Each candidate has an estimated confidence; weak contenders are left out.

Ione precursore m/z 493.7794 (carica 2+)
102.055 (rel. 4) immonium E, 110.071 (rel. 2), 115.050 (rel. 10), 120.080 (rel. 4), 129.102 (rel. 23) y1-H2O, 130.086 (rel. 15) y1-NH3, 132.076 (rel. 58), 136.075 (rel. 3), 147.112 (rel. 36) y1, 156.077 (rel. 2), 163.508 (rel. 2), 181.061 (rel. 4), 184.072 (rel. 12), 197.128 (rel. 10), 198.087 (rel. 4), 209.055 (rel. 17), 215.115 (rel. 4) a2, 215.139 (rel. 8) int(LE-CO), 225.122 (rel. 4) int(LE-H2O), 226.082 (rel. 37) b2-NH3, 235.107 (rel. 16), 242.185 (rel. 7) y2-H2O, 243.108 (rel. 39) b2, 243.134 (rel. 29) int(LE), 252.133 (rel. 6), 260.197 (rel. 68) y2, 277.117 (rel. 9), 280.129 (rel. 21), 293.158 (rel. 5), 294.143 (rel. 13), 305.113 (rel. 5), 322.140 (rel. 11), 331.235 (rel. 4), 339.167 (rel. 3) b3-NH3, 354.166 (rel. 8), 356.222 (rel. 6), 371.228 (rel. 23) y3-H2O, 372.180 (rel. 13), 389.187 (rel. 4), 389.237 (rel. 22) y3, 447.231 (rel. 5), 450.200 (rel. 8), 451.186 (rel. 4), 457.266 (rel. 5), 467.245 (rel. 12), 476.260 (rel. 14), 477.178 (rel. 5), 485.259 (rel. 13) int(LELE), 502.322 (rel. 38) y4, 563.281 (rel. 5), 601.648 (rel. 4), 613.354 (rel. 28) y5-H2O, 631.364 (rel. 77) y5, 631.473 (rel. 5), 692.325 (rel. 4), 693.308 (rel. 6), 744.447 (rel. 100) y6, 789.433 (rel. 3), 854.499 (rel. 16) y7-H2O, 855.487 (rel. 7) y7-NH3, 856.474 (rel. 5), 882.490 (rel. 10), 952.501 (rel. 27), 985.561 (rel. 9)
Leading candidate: NQLELELK
Confidence: 99%
Precursor error: -0.2 ppm | Share of listed intensity explained: 61% | Cleavages seen: 6 of 7 | Observed mass: 985.544 Da | Stretches of unproven order: N1-Q2

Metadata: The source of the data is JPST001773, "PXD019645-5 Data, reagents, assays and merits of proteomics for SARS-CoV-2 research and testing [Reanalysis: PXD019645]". Digest: trypsin. These spectra were measured on Orbitrap Fusion Lumos.